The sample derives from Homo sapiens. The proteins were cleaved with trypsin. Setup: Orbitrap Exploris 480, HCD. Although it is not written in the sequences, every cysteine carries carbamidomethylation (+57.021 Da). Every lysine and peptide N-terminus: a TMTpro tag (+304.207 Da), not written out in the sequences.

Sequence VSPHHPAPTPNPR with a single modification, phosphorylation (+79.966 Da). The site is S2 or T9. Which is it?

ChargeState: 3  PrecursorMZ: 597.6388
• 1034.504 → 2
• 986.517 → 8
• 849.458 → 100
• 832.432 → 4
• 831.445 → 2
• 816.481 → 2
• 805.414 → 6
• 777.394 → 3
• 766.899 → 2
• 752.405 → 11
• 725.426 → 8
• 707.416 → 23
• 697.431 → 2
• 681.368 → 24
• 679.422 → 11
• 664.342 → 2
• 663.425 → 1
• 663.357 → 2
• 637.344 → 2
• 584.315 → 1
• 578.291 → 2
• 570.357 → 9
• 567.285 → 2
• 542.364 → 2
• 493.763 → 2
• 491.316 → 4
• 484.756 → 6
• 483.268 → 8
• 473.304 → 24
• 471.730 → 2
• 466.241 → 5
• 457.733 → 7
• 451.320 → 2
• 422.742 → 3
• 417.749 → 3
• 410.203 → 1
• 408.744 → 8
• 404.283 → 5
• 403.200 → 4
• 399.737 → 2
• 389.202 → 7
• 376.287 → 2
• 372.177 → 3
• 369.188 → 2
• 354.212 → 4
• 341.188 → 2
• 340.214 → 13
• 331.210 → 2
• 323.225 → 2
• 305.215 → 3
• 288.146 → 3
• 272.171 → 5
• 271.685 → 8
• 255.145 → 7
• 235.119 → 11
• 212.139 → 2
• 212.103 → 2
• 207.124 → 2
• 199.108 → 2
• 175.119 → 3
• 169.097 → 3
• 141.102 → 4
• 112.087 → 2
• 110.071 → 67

Localization to S2 is in line with y6 at 681.368, y7 at 752.405 and y8 at 849.458; localization to T9 is not. The site is S2, and the peptide is written VS(ph)PHHPAPTPNPR.

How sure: 0.99
Peak annotations: 110.07 (imm H); 112.09 (imm R-NH3); 141.10 (internal-PA-CO); 169.10 (internal-PA); 175.12 (y1); 199.11 (internal-PT); 207.12 (internal-PH-CO); 212.10 (internal-PN); 235.12 (internal-PH); 255.15 (y2-NH3); 272.17 (y2); 305.22 (whole tag); 341.19 (y6++); 354.21 (b4-H3PO4++); 369.19 (y3-NH3); 372.18 (internal-PHH); 376.29 (a1); 403.20 (b4++); 404.28 (b1); 410.20 (internal-PTPN); 422.74 (b5-H3PO4++); 466.24 (y4-NH3); 471.73 (b5++); 473.30 (b2-H3PO4); 483.27 (y4); 484.76 (y9-H2O++); 493.76 (y9++); 567.29 (y5-NH3); 570.36 (b3-H3PO4); 578.29 (internal-PAPTPN); 584.32 (y5); 663.36 (y6-H2O); 664.34 (y6-NH3); 681.37 (y6); 707.42 (b4-H3PO4); 752.41 (y7); 831.45 (y8-H2O); 832.43 (y8-NH3); 849.46 (y8); 986.52 (y9)